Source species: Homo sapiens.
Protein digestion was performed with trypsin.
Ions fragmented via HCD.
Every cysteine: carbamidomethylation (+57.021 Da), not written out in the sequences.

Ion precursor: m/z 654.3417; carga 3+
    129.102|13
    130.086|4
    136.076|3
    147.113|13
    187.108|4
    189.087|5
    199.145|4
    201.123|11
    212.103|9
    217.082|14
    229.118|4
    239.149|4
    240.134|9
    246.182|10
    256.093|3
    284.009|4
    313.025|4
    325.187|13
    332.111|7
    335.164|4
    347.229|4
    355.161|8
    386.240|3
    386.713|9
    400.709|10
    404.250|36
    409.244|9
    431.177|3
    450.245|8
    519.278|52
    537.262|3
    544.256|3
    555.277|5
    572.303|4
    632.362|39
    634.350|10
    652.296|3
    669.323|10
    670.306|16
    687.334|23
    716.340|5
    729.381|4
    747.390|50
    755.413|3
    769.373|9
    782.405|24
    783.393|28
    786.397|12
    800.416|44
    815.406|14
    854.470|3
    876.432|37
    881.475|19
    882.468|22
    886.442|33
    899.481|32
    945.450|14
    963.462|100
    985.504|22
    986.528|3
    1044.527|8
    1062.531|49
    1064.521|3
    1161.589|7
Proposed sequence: QKSEVDIVVSEDLN[+0.9840]GTVK
Certainty: 99%
PTMs: deamidation on N14 | Monoisotopic mass: 1960.0001 Da | Precursor mass error: +1.6 ppm | Matched intensity: 78% | Residues whose order the peaks leave open: Q1-V5
Identified fragments: 147.113: y1, 246.182: y2, 347.229: y3, 404.250: y4, 519.278: y5, 632.362: y6, 747.390: y7, 876.432: y8, 963.462: y9, 1062.531: y10, 1161.589: y11, 572.303: b5, 687.334: b6, 800.416: b7, 400.709: b7²⁺, 899.481: b8, 450.245: b8²⁺, 129.102: y1-H2O, 130.086: y1-NH3, 386.240: y4-H2O, 729.381: y7-H2O, 945.450: y9-H2O, 1044.527: y10-H2O, 239.149: b2-H2O, 240.134: b2-NH3, 555.277: b5-NH3, 669.323: b6-H2O, 670.306: b6-NH3, 335.164: b6-H2O²⁺, 782.405: b7-H2O, 783.393: b7-NH3, 881.475: b8-H2O, 187.108: internal VS, 189.087: internal SE-CO, 199.145: internal VV, 201.123: internal TV, 217.082: internal SE, 229.118: internal EV, 332.111: internal SED, 431.177: internal SEVD